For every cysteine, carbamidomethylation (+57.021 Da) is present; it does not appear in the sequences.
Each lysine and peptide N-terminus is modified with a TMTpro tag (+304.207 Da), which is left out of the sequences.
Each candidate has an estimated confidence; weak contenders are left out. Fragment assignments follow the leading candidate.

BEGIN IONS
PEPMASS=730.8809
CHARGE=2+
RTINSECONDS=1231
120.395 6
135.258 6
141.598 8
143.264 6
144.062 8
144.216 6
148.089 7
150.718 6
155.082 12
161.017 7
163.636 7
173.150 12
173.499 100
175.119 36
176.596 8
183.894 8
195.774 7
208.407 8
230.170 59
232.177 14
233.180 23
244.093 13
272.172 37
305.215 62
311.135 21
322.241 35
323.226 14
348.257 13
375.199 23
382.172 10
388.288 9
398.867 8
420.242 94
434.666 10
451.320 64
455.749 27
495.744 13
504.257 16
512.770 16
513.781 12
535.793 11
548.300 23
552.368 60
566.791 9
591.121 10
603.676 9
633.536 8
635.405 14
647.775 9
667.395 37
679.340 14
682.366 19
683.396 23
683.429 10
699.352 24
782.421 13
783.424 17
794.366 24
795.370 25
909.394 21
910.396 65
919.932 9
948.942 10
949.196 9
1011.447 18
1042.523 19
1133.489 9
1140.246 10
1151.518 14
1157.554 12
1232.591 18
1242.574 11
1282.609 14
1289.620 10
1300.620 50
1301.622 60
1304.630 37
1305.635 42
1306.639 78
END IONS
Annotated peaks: 451.320 = y1 +K, 552.368 = y2 +T, 667.395 = y3 +D, 782.421 = y4 +D, 420.242 = b1 +D, 548.300 = b2 +Q, 679.340 = b3 +M, 794.366 = b4 +D, 909.394 = b5 +D, 305.215 = cleaved tag
Putative peptide: DQMDDTK
Assignment confidence: 0.98
Formula: C48[13C]14H103N11[15N]4O22S | Precursor error: -0.1 ppm | Bond coverage: 6 of 6 | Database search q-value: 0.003 | From protein: Membrane-associated guanylate kinase, WW and PDZ domain-containing protein 2 (Magi2, O88382) | Residues: 285-291

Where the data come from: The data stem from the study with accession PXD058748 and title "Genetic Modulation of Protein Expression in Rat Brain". Taxonomy: Rattus norvegicus. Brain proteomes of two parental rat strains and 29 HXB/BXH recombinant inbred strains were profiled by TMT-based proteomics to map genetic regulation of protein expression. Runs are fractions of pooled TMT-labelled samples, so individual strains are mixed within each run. Sample conditions: material: whole brain. For digestion, trypsin was used. Spectra were recorded on Orbitrap Fusion using HCD fragmentation.